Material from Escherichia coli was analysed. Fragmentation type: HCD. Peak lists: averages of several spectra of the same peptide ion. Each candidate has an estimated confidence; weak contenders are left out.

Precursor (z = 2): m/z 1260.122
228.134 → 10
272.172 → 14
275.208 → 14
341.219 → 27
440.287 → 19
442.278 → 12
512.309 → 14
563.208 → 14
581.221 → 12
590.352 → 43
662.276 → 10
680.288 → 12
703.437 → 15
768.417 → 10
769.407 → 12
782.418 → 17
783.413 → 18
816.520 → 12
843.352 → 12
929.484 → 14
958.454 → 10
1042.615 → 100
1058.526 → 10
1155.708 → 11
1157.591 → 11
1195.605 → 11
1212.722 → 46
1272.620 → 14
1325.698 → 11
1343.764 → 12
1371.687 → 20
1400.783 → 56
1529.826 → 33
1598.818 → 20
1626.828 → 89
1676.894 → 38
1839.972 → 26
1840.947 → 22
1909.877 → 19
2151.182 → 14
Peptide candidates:
- VSGGSYEYFEGMGLPELISEVKK - confident, 99%
Modifications: none; Monoisotopic mass: 2518.2301 Da; Share of listed intensity explained: 52%
Peak labels:
y2 275.208
y5 590.352
b7-H2O 662.276
b7 680.288
y6 703.437
y7 816.520
b8 843.352
y9 1042.615
y10 1155.708
y11 1212.722
y12 1343.764
y13 1400.783
y14 1529.826
y15 1676.894
y16 1839.972
y16 M+1 1840.947